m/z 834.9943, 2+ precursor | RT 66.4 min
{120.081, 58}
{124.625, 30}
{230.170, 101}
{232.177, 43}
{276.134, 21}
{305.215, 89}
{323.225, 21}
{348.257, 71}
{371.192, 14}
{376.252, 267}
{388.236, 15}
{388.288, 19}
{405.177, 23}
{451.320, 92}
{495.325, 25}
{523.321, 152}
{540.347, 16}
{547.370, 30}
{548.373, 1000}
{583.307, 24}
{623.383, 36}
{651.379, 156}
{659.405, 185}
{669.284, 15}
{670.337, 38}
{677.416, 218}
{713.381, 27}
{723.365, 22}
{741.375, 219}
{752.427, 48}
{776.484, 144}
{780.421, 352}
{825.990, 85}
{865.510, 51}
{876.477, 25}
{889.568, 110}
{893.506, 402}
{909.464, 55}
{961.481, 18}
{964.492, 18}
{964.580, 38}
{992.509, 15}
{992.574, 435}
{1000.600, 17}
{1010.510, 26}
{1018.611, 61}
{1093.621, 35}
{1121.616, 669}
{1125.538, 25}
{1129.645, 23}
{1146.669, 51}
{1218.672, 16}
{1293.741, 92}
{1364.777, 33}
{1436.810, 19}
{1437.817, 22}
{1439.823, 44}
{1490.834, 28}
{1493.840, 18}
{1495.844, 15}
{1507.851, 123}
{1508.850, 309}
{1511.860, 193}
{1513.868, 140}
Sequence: [TMTpro]-AFQELVEPK[TMTpro], almost certain
PTMs: a TMTpro tag on the N-terminus and a TMTpro tag on K9; Molecular formula: C65[13C]14H127N13[15N]4O21; Theoretical neutral mass: 1667.9744 Da; Mass error: -0.2 ppm; Bonds covered: 8 of 8; Source protein: Farnesyl pyrophosphate synthase (Fdps, Q920E5); Neutral mass: 1667.974 Da; Cleavage: one end was not made by the enzyme; Residues the ladder does not order: none
Peaks accounted for:
mz,ion
451.320,y1
548.373,y2
677.416,y3
776.484,y4
889.568,y5
1018.611,y6
1146.669,y7
1293.741,y8
376.252,b1
523.321,b2
651.379,b3
780.421,b4
893.506,b5
992.574,b6
1121.616,b7
1218.672,b8
659.405,y3-18
1000.600,y6-18
1129.645,y7-17
876.477,b5-17
348.257,a1
495.325,a2
623.383,a3
752.427,a4
865.510,a5
964.580,a6
1093.621,a7
825.990,precursor-18^2
276.134,FQ internal
371.192,QEL internal
405.177,FQE internal
120.081,immonium F
305.215,whole tag

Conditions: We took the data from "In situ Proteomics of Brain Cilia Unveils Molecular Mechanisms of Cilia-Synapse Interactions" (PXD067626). In terms of species, the sample is from Mus musculus. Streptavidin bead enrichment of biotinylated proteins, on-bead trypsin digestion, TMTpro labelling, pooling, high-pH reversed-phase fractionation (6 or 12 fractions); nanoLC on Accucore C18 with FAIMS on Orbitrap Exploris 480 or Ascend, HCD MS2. The peptides result from digestion with trypsin. Which fragmentation method? HCD.